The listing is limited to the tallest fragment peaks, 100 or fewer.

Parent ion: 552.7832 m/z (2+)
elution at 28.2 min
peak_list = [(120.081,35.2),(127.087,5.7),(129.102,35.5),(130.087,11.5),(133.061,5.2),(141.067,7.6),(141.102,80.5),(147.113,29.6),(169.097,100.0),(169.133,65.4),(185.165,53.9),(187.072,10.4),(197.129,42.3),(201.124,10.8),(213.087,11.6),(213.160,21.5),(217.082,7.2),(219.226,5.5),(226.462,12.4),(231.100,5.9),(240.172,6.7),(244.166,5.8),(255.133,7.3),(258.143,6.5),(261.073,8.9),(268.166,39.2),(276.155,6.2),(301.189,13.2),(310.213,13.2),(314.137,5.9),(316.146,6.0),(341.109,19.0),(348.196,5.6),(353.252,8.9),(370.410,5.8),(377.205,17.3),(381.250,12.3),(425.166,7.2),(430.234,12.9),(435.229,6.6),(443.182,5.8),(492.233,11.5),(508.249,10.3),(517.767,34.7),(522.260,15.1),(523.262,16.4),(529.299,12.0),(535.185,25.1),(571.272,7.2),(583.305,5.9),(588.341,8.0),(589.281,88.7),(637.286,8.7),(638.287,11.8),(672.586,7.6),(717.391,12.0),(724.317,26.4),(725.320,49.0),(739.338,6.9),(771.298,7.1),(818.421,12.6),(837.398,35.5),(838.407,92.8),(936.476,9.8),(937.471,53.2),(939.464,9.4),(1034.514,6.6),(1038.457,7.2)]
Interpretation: VPALSVEM[Oxidation]DK - very high, 99%
Mods: oxidation on M8 | Formula: C47H81N11O17S | Calculated mass: 1103.5533 Da | Error: -1.3 ppm | Explained intensity: 24% | Bond coverage: 5 of 9 | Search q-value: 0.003 | Neutral mass: 1103.552 Da | Peptide ends: one end was not made by the enzyme
Assigned peaks:
129.102 → y1-H2O
130.087 → y1-NH3
147.113 → y1
169.133 → a2
197.129 → b2
240.172 → a3
268.166 → b3
353.252 → a4
381.250 → b4
637.286 → y5
724.317 → y6
837.398 → y7

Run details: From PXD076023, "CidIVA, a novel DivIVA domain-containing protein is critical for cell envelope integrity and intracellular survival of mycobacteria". Sample details: organism: Mycobacterium smegmatis; material: cell lysate immunoprecipitate; treatment: anti-FLAG pull-down; time: 12 h growth. Proteins were proteolysed with trypsin. Acquisition: HCD on orbitrap.